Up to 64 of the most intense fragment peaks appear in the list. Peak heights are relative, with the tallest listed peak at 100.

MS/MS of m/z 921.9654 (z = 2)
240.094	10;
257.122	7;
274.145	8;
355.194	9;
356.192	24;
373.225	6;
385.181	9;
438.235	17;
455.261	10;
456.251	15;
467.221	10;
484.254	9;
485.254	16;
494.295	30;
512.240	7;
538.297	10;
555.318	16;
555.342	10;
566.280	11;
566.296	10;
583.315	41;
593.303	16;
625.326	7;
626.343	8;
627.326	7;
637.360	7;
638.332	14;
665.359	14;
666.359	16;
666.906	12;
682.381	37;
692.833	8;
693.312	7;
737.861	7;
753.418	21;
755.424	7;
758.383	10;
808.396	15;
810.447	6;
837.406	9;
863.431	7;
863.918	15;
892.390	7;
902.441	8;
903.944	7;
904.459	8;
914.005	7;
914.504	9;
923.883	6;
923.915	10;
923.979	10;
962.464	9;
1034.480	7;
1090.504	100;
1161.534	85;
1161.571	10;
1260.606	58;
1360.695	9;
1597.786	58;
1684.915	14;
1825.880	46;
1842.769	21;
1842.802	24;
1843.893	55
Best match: VQQQVVAGMNYMFTVK
Confidence: high, 99%
Error: -0.3 ppm | Share of listed intensity explained: 54% | Bonds covered: 10 of 15 | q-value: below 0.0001 | Observed mass: 1841.916 Da
Annotation: 494.295 [y4], 625.326 [y5], 902.441 [y7], 1090.504 [y9], 1161.534 [y10], 1260.606 [y11], 808.396 [y14²⁺], 356.192 [b3], 484.254 [b4], 583.315 [b5], 682.381 [b6], 753.418 [b7], 810.447 [b8], 1597.786 [y14-H2O], 863.431 [y15-H2O²⁺], 863.918 [y15-NH3²⁺], 467.221 [b4-NH3], 566.296 [b5-NH3], 665.359 [b6-NH3], 456.251 [a4], 257.122 [internal QQ], 385.181 [internal QQQ], 455.261 [internal QQVV]

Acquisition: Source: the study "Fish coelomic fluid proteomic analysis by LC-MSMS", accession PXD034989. Proteolysis: trypsin. Acquisition was done on timsTOF Pro.